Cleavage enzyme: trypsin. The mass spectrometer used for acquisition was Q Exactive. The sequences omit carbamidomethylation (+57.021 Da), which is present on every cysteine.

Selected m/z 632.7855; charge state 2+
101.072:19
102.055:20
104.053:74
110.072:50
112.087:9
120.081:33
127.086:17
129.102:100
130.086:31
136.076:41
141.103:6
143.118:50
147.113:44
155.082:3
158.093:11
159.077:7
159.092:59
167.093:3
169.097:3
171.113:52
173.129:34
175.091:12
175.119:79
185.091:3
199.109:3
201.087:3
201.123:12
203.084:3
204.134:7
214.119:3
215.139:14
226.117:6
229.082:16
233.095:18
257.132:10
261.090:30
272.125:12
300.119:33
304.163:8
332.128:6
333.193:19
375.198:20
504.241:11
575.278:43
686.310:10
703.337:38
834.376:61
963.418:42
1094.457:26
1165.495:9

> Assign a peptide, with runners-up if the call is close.
1. VAMEMQAEAER, high, 99%

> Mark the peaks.
101.07 (imm(Q)); 102.06 (imm(E)); 104.05 (imm(M)); 112.09 (imm(R-NH3)); 143.12 (a2); 158.09 (y1-NH3); 171.11 (b2); 175.09 (int(AM-CO)); 175.12 (y1); 201.09 (int(AE)); 203.08 (int(AM)); 233.10 (int(ME-CO)); 261.09 (int(ME)); 272.13 (int(AEA)); 304.16 (y2); 332.13 (int(AME)); 375.20 (y3); 504.24 (y4); 575.28 (y5); 686.31 (y6-NH3); 703.34 (y6); 834.38 (y7); 963.42 (y8); 1094.46 (y9); 1165.50 (y10)

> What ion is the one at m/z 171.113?
At m/z 171.113 the ion is b2, which denotes the first 2 residues (VA), charge 1+.